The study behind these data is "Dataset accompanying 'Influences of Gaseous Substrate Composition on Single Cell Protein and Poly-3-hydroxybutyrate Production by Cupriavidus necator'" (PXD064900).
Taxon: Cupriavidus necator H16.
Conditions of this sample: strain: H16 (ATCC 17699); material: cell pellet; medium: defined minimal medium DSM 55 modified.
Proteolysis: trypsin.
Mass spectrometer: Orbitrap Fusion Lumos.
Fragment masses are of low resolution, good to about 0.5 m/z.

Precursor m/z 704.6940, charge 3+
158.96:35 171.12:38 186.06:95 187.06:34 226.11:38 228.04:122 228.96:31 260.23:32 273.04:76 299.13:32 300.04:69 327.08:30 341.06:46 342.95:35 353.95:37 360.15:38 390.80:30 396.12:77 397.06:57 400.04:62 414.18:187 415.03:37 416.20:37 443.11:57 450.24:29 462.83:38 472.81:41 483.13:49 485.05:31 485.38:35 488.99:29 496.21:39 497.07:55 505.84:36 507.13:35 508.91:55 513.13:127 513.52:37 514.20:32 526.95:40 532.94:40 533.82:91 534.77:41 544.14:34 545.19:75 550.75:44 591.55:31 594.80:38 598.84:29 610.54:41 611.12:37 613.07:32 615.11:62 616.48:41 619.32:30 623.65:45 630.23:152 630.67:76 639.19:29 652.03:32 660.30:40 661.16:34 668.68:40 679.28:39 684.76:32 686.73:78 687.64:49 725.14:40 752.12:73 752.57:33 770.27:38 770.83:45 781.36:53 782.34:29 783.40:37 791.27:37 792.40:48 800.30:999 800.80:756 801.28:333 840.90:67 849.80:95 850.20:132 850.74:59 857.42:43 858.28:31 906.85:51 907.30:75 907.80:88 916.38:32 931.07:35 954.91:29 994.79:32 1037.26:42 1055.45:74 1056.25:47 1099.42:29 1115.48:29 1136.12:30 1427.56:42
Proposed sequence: ADLNVPQDAAGAITDDTRIR, probability 0.99
Mods: none
Molecular formula: C87H146N28O33
Calculated mass: 2111.0607 Da
Explained intensity: 29%
Bonds covered: 6 of 19
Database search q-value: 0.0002
Protein match: Phosphoglycerate kinase, chromosomal (cbbKC, P50319)
Protein positions: 39-58
Organism: Cupriavidus necator
Residues whose order the peaks leave open: A1-L3, P6-D8, A10-D16, T17-R20
Annotation:
158.96: a2
300.04: b3
396.12: b4-H2O
414.18: b4
415.03: b4 iso1
513.13: b5
533.82: y15³⁺
545.19: y4
594.80: y11²⁺
630.23: y12²⁺
800.30: y15²⁺
850.20: y16²⁺